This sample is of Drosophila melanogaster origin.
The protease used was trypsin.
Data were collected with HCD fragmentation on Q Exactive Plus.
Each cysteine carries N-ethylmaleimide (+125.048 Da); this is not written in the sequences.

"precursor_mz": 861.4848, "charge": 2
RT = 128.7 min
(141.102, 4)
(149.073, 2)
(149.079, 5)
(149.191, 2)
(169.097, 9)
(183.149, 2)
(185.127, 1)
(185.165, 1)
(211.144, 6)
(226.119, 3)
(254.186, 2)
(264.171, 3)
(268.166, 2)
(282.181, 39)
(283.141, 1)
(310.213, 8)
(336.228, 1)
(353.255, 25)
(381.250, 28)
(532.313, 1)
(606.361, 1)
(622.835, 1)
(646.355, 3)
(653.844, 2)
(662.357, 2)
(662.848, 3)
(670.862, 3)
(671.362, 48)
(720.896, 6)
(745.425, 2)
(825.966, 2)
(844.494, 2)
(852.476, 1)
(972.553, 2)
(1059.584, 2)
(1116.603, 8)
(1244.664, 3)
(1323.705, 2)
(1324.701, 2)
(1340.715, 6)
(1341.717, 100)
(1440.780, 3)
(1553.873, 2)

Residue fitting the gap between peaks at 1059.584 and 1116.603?
gap=57.019; residue=glycine (G); residue mass=57.021

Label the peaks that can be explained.
y1+ (185.13) | y4+ (532.31) | y5+ (646.36) | y6+ (745.43) | y7+ (844.49) | y8+ (972.55) | y9+ (1059.58) | y10+ (1116.60) | y11+ (1244.66) | y11++ (622.84) | y12+ (1341.72) | y12++ (671.36) | y13+ (1440.78) | y13++ (720.90) | y14+ (1553.87) | y15++ (825.97) | b2+ (169.10) | b3+ (282.18) | b4+ (381.25) | b6+ (606.36) | y12-H2O+ (1323.71) | y12-NH3+ (1324.70) | y12-H2O++ (662.36) | y12-NH3++ (662.85) | b3-H2O+ (264.17) | a2+ (141.10) | a3+ (254.19) | a4+ (353.26) | precursor-H2O++ (852.48) | internal PL-CO (183.15) | internal PL (211.14) | internal PQ (226.12) | internal PQG (283.14) | internal PLV (310.21)

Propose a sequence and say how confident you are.
APLVPQGSQVVNSLFR[Label:13C(6)15N(4)] (0.99)

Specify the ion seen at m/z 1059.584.
What appears at m/z 1059.584 is y9+, namely the last 9 residues (SQVVNSLFR), charge 1+.

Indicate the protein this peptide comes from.
Inositol-3-phosphate synthase (Inos, O97477), residues 472 to 487.

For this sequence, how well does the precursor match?
The m/z should be 861.4823 in theory, so the error is +2.9 ppm.